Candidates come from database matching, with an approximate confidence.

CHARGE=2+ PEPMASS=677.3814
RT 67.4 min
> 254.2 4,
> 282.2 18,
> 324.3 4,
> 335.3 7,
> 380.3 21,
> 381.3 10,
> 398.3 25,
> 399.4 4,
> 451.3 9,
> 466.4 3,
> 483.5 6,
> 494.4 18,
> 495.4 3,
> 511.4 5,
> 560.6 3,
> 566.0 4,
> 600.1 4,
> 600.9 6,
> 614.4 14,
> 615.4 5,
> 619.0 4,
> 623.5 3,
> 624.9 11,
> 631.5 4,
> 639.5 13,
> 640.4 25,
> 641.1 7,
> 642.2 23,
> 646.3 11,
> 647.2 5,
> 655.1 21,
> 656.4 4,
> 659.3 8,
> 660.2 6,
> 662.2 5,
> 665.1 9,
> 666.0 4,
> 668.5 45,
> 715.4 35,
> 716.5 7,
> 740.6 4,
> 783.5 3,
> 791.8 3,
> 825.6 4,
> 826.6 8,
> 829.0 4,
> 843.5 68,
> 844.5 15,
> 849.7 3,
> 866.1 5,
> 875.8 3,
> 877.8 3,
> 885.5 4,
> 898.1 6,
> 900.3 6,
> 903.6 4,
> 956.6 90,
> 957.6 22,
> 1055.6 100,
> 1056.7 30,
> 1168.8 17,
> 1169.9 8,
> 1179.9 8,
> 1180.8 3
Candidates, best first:
#1 (+57.02)-KLVIQTYFER, 0.55
#2 K(+57.02)LVIQTYFER, 0.35
Protein match: 5-methyltetrahydropteroyltriglutamate--homocysteine methyltransferase (metE, A6QE38)
Protein's organism: Staphylococcus aureus
Observed mass: 1352.748 Da
Fragment matches (first sequence):
451.3 → y3
614.4 → y4
715.4 → y5
843.5 → y6
956.6 → y7
1055.6 → y8
1168.8 → y9
398.3 → b3
511.4 → b4
639.5 → b5
740.6 → b6
903.6 → b7
1179.9 → b9
825.6 → y6-18
826.6 → y6-17
282.2 → b2-17
380.3 → b3-18
494.4 → b4-17
483.5 → a4
668.5 → parent-18^2
399.4 → b3+i
495.4 → b4-17+i
615.4 → y4+i
716.5 → y5+i
844.5 → y6+i
957.6 → y7+i
1056.7 → y8+i
1169.9 → y9+i
1180.8 → b9+i

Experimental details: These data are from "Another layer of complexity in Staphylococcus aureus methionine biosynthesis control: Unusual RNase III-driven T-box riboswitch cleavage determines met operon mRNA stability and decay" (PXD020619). The sample was sourced from Staphylococcus aureus subsp. aureus str. Newman. Experimental condition: strain: Newman; material: cells; medium: chemically defined medium without methionine; treatment: methionine addition after methionine deprivation; dose: 10 mM methionine; time: 240 min after methionine addition; method: Orbitrap Elite, label-free. Proteolytic enzyme: trypsin. Fragmentation method: CID. Fragments were measured at unit resolution, so match them within 0.5 m/z.